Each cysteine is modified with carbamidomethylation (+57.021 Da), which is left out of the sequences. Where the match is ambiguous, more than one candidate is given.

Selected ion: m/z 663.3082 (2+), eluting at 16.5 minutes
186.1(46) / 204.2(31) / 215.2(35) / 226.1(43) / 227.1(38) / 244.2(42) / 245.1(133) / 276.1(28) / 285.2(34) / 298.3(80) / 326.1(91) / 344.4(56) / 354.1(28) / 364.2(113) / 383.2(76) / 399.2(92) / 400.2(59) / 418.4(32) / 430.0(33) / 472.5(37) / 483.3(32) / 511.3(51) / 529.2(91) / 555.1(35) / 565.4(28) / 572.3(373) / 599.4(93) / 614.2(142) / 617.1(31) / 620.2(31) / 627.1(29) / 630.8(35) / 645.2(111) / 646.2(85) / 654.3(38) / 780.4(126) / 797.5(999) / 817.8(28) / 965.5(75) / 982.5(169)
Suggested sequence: EDVGQPQPGREN 90%
PTMs: none; Calculated mass: 1324.6008 Da; Mass error: +0.8 ppm; Bonds covered: 5 of 11; Protein: Transgelin-2 (Tagln2, Q9WVA4); Protein's organism: Mus musculus; Measured neutral mass: 1324.602 Da; Cleavage: one end was not made by the enzyme; Residues the ladder does not order: E1-D2, G4-Q5, P6-Q7, P8-G9, R10-N12
Fragment matches: 244.2 y2-H2O | 245.1 b2 | 326.1 b3-H2O | 383.2 b4-H2O | 399.2 y7²⁺ | 418.4 y3 | 511.3 b5-H2O | 529.2 b5 | 572.3 y5 | 654.3 precursor-H2O²⁺ | 780.4 y7-NH3 | 797.5 y7 | 965.5 y9-NH3 | 982.5 y9

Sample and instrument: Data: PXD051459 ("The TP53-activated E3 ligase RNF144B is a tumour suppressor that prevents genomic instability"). The biological material was derived from Mus musculus. The protein sample was treated with trypsin for digestion. Instrument and fragmentation method: Orbitrap Eclipse, HCD. Fragment m/z values are accurate only to about 0.5.